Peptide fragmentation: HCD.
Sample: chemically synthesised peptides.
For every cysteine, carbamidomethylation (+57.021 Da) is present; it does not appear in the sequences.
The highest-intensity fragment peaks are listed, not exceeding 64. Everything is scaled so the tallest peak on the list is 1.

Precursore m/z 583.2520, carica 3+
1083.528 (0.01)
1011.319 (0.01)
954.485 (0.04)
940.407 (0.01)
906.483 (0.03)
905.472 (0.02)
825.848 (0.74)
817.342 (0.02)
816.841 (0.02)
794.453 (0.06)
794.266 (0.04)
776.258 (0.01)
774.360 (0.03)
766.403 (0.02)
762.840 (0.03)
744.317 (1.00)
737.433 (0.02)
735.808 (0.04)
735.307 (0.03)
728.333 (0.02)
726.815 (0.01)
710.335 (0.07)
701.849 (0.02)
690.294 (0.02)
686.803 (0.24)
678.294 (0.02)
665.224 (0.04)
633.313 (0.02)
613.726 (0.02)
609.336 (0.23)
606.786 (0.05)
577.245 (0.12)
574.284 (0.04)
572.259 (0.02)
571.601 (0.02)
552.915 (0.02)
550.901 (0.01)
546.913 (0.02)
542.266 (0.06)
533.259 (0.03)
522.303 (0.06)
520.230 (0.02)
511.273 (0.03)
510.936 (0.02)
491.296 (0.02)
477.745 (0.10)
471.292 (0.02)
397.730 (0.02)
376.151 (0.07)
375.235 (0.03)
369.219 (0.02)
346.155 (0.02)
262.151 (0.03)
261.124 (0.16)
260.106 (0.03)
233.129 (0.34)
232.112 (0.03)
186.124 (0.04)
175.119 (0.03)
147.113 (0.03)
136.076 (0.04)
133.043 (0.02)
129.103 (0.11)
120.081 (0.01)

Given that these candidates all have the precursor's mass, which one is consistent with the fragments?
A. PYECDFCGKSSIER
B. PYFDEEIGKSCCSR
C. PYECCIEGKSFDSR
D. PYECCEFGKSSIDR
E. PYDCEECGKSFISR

Pick E, PYDCEECGKSFISR.

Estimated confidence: firm
Annotation: F immonium (120.081), C(cam) immonium (133.043), Y immonium (136.076), y1 (175.119), int GK (186.124), a2 (233.129), b2 (261.124), y2 (262.151), int CGK (346.155), y6²⁺ (369.219), y3 (375.235), b3 (376.151), y7²⁺ (397.730), y8²⁺ (477.745), y4 (522.303), y9-H2O²⁺ (533.259), y9²⁺ (542.266), y13³⁺ (550.901), precursor-H2O³⁺ (577.245), y10²⁺ (606.786), y5 (609.336), b10²⁺ (613.726), b5 (665.224), y11-NH3²⁺ (678.294), y11²⁺ (686.803), y12-H2O²⁺ (735.307), y12-NH3²⁺ (735.808), y6 (737.433), y12²⁺ (744.317), b6-H2O (776.258), b6 (794.266), y7 (794.453), y13-H2O²⁺ (816.841), y13-NH3²⁺ (817.342), y13²⁺ (825.848), y8 (954.485), b8 (1011.319), y9 (1083.528)